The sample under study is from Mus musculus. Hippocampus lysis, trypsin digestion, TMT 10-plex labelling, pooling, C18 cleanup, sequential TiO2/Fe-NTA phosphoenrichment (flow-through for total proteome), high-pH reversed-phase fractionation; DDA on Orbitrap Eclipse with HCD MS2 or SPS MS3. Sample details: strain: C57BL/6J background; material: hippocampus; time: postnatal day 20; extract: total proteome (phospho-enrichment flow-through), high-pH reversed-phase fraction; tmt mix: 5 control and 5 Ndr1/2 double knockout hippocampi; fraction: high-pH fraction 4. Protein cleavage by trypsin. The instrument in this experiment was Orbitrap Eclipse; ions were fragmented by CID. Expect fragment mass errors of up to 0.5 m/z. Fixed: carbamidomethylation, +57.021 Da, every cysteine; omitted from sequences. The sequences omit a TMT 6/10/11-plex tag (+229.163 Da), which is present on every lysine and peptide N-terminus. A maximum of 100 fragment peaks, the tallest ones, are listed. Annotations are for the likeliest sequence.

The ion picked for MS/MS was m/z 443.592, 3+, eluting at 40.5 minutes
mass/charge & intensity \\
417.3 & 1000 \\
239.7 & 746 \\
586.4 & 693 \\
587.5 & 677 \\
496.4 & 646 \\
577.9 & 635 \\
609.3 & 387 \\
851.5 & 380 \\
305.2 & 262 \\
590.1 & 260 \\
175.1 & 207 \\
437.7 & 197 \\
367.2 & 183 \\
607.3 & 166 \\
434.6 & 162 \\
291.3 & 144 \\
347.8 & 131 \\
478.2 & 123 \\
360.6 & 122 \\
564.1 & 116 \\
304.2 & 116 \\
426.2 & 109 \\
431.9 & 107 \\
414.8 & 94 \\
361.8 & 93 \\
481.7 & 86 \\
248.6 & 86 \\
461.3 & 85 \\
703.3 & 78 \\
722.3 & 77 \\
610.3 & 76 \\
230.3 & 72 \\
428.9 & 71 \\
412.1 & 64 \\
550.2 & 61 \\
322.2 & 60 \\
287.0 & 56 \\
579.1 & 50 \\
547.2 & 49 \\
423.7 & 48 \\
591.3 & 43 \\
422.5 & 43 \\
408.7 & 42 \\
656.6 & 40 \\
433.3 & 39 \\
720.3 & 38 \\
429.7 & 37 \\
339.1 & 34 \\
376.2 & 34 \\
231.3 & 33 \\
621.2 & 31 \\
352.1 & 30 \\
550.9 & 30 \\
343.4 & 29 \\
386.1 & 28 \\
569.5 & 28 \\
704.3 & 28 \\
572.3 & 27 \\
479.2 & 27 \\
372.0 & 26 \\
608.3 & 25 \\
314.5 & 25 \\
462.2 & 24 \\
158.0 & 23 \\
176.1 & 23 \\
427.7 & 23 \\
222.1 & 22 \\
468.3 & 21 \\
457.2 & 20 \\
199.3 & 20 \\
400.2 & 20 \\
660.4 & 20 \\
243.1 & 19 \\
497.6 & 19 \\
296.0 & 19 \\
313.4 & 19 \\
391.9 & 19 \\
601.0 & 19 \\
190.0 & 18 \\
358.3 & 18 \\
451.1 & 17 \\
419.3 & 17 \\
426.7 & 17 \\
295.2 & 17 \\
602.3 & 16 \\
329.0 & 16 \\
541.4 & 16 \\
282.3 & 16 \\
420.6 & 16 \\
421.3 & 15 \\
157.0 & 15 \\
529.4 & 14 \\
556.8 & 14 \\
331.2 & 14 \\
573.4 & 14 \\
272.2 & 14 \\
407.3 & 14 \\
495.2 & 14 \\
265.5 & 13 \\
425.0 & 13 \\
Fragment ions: y1 (175.1), y3^2+ (239.7), b2^2+ (248.6), y4^2+ (304.2), b3^2+ (305.2), y5^2+ (360.6), b1 (367.2), y6^2+ (417.3), b5^2+ (426.2), p-H2O^3+ (437.7), y3-NH3 (461.3), y3-NH3 iso1 (462.2), a2 (468.3), y3 (478.2), y3 iso1 (479.2), y7^2+ (481.7), b2 (496.4), b7^2+ (577.9), y4 (607.3), y4 iso1 (608.3), b3 (609.3), b3 iso1 (610.3), y5 (720.3), b5 (851.5)
Candidates:
#1 HELIEFRR, 99%
Modified residues: only the fixed ones; Formula: C57[13C]4H98N17[15N]O15; Calculated mass: 1327.7564 Da; Intensity explained: 57%; Backbone bonds with an ion: 6 of 7; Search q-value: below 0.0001; Neutral mass: 1327.754 Da